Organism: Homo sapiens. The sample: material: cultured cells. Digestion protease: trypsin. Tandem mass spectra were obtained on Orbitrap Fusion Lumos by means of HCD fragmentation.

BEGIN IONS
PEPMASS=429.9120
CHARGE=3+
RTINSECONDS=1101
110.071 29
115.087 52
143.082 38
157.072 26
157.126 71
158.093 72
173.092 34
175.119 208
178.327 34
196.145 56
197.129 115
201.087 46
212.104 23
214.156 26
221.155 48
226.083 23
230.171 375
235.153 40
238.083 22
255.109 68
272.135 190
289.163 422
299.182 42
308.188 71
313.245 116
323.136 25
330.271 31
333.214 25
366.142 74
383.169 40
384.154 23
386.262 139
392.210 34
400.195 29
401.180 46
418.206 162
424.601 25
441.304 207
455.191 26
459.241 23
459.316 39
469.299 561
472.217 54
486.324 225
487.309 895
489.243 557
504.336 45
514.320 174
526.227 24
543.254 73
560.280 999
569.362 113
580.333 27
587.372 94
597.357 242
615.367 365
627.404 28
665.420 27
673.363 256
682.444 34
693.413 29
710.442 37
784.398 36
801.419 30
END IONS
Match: EK(tmt)QLAAENR
Confidence in the match: almost certain, 99%
Elemental formula: C51[13C]4H95N16[15N]O18
Calculated monoisotopic mass: 1286.7146 Da
Mass error: -0.3 ppm
Explained intensity: 78%
Bonds covered: 7 of 8
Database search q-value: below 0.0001
Protein: Myosin-9 (MYH9, P35579)
Position in protein: 859-867
Protein's organism: Homo sapiens
Measured neutral mass: 1286.714 Da
Residues the ladder does not order: E1-K2
Interpreted peaks: 115.087: int. AA-CO, 143.082: int. AA, 158.093: y1-NH3, 173.092: int. AE-CO, 175.119: y1, 201.087: int. AE, 230.171: whole tag, 235.153: b2-H2O++, 272.135: y2-NH3, 289.163: y2, 299.182: b3-H2O++, 308.188: b3++, 392.210: y7-H2O++, 400.195: y3-H2O, 401.180: y3-NH3, 418.206: y3, 459.316: a2, 469.299: b2-H2O, 472.217: y4-NH3, 486.324: int. K(tmt)Q, 487.309: b2, 489.243: y4, 543.254: y5-NH3, 560.280: y5, 587.372: a3, 597.357: b3-H2O, 615.367: b3, 673.363: y6, 710.442: b4-H2O, 784.398: y7-NH3, 801.419: y7